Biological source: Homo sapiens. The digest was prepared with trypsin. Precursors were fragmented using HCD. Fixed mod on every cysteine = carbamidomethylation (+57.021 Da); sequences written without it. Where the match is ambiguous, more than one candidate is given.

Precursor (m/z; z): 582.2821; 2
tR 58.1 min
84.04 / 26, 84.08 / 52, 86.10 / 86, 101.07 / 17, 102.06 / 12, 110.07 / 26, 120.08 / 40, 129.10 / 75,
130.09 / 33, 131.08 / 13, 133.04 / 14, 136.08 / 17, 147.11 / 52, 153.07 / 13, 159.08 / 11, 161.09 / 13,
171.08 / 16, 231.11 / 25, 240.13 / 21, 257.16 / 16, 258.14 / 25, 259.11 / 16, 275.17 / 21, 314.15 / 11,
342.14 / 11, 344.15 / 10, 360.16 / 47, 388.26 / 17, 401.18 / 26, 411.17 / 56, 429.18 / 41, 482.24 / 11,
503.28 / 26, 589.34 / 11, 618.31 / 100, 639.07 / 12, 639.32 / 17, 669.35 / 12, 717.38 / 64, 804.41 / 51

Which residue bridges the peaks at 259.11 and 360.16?
The distance between the peaks is 101.05, which fits the residue mass of threonine (T), 101.05.

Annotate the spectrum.
y1 = 147.11, y2 = 275.17, y3 = 388.26, y4 = 503.28, y5 = 618.31, y6 = 717.38, y7 = 804.41, b2 = 259.11, b3 = 360.16, y1-H2O = 129.10, y1-NH3 = 130.09, y2-H2O = 257.16, y2-NH3 = 258.14, b3-H2O = 342.14, b4-H2O = 429.18, a1 = 84.04, a2 = 231.11, int. DDL = 344.15, K-NH3 immonium = 84.08, L/I immonium = 86.10, Q immonium = 101.07, F immonium = 120.08

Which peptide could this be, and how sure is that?
1. (pyro)-QFTSVDDLQK, 99%